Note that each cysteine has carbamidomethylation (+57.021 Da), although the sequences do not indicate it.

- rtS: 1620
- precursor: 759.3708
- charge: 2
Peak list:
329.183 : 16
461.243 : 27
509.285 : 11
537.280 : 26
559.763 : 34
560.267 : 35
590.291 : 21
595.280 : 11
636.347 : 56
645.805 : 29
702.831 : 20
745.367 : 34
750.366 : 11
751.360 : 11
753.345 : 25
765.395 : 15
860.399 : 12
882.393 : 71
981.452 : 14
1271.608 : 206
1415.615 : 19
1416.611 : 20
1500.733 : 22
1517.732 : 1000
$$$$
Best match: INTAHVEYETANR 99%
Formula: C64H100N20O23
Bond coverage: 9 of 12
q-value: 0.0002
Protein match: Elongation factor Tu (tufA, Q99QM0)
Protein's organism: Caulobacter vibrioides
Observed mass: 1516.727 Da
Peptide ends: one end was not made by the enzyme
Peak labels: 329.183: b3, 461.243: y4, 509.285: a5, 537.280: b5, 559.763: y9(2+), 560.267: y9(2+) isotope, 590.291: y5, 595.280: y10(2+), 636.347: b6, 645.805: y11(2+), 702.831: y12(2+), 750.366: p-H2O(2+), 753.345: y6, 765.395: b7, 882.393: y7, 981.452: y8, 1517.732: p

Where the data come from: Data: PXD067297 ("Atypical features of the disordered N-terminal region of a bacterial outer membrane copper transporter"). Species of origin: Caulobacter vibrioides NA1000. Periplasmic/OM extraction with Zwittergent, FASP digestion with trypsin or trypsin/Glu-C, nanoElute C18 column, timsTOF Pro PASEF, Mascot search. Experimental condition: strain: NA1000; medium: PYE. The protease used was trypsin. Instrument | timsTOF Pro.